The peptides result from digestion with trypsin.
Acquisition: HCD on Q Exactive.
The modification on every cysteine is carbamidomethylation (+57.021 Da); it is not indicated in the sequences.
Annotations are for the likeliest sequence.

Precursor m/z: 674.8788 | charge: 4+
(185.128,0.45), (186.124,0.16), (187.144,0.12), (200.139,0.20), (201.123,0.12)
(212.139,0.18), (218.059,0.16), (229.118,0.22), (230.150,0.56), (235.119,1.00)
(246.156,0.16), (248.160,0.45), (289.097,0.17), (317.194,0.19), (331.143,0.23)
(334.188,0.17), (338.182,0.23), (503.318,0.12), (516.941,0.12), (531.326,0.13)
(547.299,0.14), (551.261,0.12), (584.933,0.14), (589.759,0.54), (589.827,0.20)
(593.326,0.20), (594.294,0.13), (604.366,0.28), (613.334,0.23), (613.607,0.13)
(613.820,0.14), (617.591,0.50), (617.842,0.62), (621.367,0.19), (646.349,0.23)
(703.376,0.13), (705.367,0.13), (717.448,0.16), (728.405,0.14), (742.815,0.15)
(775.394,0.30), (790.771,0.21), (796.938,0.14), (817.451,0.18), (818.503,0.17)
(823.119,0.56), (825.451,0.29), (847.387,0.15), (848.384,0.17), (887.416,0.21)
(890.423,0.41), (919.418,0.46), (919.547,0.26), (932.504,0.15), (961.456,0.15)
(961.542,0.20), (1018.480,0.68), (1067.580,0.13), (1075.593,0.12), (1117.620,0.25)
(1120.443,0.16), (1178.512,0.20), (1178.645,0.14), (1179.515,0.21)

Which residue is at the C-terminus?
That is lysine (K).

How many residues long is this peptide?
26 amino acid residues.

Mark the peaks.
  248.16 y(2) +TK
  503.32 y(5) +AAI
  604.37 y(6) +T
  717.45 y(7) +L
  818.50 y(8) +T
  919.55 y(9) +T
  621.37 y(12)^2+ +HGK
  728.41 y(14)^2+ +VD
  796.94 y(15)^2+ +H
  825.45 y(16)^2+ +G
  932.50 y(18)^2+ +TI
  1067.58 y(21)^2+ +NVG
  790.77 y(23)^3+ +HV
  823.12 y(24)^3+ +P
  617.59 y(24)^4+
  230.15 b(2) +TK
  593.33 b(17)^3+
  212.14 b(2)-18
  334.19 int(PHV)
  547.30 int(PHVNV)
  617.84 y(24)^4+ isotope

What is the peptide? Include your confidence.
TKPHVNVGTIGHVDHGKTTLTAAITK
Estimated confidence: 99%